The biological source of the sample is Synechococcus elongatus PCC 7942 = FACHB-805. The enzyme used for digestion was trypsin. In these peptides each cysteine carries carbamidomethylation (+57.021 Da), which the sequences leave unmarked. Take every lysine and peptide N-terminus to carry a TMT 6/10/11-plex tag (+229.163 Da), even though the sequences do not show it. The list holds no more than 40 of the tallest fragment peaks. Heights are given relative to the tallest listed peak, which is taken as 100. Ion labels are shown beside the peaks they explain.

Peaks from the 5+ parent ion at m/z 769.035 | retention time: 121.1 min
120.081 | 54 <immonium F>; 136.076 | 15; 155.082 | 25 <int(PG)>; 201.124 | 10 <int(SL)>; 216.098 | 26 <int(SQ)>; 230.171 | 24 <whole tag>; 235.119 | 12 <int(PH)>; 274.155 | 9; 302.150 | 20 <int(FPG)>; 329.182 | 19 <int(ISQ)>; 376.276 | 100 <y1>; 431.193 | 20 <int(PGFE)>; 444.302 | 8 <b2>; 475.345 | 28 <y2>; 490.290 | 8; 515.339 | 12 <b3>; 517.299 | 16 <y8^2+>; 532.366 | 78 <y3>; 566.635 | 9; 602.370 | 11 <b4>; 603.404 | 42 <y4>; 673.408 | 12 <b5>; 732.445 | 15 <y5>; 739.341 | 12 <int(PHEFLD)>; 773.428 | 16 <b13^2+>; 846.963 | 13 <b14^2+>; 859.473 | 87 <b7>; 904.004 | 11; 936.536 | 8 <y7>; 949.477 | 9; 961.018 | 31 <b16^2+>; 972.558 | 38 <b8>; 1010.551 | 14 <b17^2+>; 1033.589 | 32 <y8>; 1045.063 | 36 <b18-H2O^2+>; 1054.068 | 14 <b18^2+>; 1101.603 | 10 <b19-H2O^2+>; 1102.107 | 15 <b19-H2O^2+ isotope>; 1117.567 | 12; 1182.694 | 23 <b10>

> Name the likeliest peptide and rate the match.
TIASAADIPLPHEFLDVSLISQLFPGFEAGVK (99%)

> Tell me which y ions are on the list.
y1, y2, y3, y4, y5, y7 and y8.

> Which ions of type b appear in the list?
b2, b3, b4, b5, b7, b8, b10, b13, b14, b16, b17 and b18.

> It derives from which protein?
Photosystem I P700 chlorophyll a apoprotein A1 (psaA, Q31LJ0), residues 242 to 273.